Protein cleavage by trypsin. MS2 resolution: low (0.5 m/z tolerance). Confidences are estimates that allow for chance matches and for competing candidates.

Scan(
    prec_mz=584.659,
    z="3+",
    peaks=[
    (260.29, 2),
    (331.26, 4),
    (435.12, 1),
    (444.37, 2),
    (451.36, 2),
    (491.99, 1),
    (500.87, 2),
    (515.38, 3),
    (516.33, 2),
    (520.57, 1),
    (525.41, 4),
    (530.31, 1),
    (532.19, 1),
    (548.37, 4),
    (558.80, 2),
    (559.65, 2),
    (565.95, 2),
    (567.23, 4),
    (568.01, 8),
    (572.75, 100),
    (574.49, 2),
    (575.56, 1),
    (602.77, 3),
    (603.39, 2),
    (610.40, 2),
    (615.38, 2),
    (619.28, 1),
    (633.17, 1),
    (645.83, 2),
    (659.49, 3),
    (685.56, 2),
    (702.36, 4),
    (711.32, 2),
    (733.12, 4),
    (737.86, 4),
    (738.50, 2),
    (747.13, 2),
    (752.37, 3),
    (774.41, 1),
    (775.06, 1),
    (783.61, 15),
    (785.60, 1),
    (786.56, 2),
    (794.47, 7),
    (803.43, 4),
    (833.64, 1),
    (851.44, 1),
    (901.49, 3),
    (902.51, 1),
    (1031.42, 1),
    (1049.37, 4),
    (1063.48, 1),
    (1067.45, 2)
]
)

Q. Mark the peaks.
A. {"y3 +ALK": 331.26, "y5 +AL": 515.38, "y6 +G": 572.75, "y7 +L": 685.56, "y9 +DT": 901.49, "y10 2+ +V": 500.87, "y11 2+ +F": 574.49, "y12 2+ +G": 602.77, "y13 2+ +I": 659.49, "y14 2+ +F": 733.12, "y15 2+ +T": 783.61, "b5": 548.37, "b7 +GF": 752.37, "b14 2+": 711.32, "b15 2+ +A": 747.13, "b16 2+ +L": 803.43, "b10-H2O 2+": 525.41, "b12-H2O 2+": 610.40, "b13-H2O 2+": 645.83, "b14-H2O 2+": 702.36, "b15-H2O 2+": 737.86, "b16-H2O 2+": 794.47, "y9 iso1": 902.51}

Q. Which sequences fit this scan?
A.
#1 GETFIGFVDTLGALALK | confident, 99%